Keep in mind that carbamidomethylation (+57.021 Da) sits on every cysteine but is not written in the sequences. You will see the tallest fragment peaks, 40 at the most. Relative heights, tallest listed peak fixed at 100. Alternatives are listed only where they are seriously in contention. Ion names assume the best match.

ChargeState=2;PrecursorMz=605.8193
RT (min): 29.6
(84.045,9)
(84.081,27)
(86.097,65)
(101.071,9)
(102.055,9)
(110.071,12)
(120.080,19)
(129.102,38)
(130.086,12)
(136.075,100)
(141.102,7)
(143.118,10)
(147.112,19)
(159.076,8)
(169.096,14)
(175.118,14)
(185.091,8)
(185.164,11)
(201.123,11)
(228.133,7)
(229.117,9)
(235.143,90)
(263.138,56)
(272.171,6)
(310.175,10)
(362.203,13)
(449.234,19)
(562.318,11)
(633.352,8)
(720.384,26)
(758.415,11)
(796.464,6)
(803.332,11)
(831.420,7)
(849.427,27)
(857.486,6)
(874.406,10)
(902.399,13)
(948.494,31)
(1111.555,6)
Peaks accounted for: 147.112 is y1+ +K, 449.234 is y4+ +SNT, 562.318 is y5+ +L, 633.352 is y6+ +A, 720.384 is y7+ +S, 948.494 is y9+ +VE, 1111.555 is y10+ +Y, 263.138 is b2+ +VY, 362.203 is b3+ +V, 849.427 is b8+, 129.102 is y1-H2O+, 130.086 is y1-NH3+, 831.420 is b8-H2O+, 235.143 is a2+, 159.076 is int(SA), 201.123 is int(LS), 229.117 is int(VE), 84.045 is immonium E-H2O, 84.081 is immonium K-NH3, 86.097 is immonium L/I, 102.055 is immonium E, 136.075 is immonium Y
Possible identities: {"VYVESALSNTK": 0.99}
Precursor mass error: -0.1 ppm; Intensity explained: 77%; Bonds covered: 9 of 10; Source protein: Phosphoribulokinase (Prk, B5Y5F0); Protein positions: 329-339; Termini: one end was not made by the enzyme; Residues whose order the peaks leave open: N9-T10

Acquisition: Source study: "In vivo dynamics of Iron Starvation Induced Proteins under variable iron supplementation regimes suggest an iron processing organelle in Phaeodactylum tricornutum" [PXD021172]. Sample species: Phaeodactylum tricornutum. Recorded for this sample: material: cells. For digestion, trypsin was used. Acquisition was done on Q Exactive Plus.